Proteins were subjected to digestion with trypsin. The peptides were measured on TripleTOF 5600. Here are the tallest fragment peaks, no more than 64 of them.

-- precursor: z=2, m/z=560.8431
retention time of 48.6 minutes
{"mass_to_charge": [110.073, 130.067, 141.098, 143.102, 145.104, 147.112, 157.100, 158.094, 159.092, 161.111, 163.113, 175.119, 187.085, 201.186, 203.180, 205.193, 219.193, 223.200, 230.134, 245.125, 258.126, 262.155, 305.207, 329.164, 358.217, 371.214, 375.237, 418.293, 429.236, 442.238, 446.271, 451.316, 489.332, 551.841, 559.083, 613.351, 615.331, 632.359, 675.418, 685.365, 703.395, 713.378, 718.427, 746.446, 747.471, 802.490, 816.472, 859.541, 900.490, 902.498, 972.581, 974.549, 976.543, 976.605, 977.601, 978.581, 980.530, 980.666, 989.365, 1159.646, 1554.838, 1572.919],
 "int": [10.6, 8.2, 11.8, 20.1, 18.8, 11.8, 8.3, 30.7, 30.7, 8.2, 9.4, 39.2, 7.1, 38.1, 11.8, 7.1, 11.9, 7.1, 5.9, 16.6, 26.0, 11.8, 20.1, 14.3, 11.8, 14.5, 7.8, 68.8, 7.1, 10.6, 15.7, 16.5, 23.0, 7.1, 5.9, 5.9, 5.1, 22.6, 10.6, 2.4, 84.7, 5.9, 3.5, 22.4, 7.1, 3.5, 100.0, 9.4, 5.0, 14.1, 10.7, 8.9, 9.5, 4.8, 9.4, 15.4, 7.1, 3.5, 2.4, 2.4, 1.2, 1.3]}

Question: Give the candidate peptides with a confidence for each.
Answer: [+304.2054]-IAWALSR
Confidence: firm, 99%
Close rivals: nothing close

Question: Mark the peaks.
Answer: 158.094 -> y1-NH3, 159.092 -> immonium W, 175.119 -> y1, 245.125 -> y2-NH3, 258.126 -> internal AW, 262.155 -> y2, 329.164 -> internal AWA, 358.217 -> y3-NH3, 375.237 -> y3, 418.293 -> b1, 446.271 -> y4, 489.332 -> b2, 551.841 -> precursor-H2O²⁺, 615.331 -> y5-NH3, 632.359 -> y5, 675.418 -> b3, 685.365 -> y6-H2O, 703.395 -> y6, 746.446 -> b4, 859.541 -> b5

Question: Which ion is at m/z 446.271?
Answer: At m/z 446.271 the ion is y4, which denotes the last 4 residues (ALSR), charge 1+.

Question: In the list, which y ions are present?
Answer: y1, y2, y3, y4, y5 and y6.

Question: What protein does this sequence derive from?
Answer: Lactoylglutathione lyase (GLO1, Q04760), residues 89 to 95.

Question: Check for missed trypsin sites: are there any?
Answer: No site was missed.